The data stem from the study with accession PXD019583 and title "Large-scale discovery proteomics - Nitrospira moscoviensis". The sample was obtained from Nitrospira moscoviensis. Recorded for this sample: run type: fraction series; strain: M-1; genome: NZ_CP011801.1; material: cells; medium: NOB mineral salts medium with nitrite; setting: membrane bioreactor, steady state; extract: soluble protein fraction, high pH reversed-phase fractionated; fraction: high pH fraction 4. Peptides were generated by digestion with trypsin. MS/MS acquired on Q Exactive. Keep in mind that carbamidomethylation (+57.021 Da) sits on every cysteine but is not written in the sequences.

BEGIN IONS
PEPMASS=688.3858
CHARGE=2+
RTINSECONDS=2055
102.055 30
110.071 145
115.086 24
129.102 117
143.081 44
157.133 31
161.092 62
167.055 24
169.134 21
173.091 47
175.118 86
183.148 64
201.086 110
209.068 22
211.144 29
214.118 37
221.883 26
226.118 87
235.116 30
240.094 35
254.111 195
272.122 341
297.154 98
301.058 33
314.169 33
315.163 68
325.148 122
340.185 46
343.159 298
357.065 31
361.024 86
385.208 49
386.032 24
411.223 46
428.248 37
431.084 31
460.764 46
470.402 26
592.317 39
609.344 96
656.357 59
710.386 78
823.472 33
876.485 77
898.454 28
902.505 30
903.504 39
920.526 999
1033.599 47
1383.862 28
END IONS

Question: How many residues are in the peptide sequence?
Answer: It contains 13 residues.

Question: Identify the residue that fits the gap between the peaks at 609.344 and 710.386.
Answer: Between the peaks lies a gap of 101.042, matching threonine (T), for which the residue mass is 101.048.

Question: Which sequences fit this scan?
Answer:
  EAAAIPITPHTVR - 0.99

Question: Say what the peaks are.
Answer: 175.118 [y1]; 609.344 [y5]; 710.386 [y6]; 823.472 [y7]; 920.526 [y8]; 460.764 [y8^2]; 1033.599 [y9]; 201.086 [b2]; 272.122 [b3]; 343.159 [b4]; 592.317 [y5-NH3]; 903.504 [y8-NH3]; 254.111 [b3-H2O]; 325.148 [b4-H2O]; 102.055 [a1]; 173.091 [a2]; 315.163 [a4]; 115.086 [internal AA-CO]; 143.081 [internal AA]; 183.148 [internal IP-CO]; 211.144 [internal IP]; 214.118 [internal AAA]; 235.116 [internal PH]; 110.071 [imm(H)]

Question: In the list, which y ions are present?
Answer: y1, y5, y6, y7, y8 and y9.

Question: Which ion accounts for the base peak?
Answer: Identity of m/z 920.526: y8 - the last 8 residues (PITPHTVR), charge 1+.

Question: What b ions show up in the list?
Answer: b2, b3 and b4.

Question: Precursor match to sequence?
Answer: From the calculated m/z, 688.3883, an error of -3.6 ppm follows.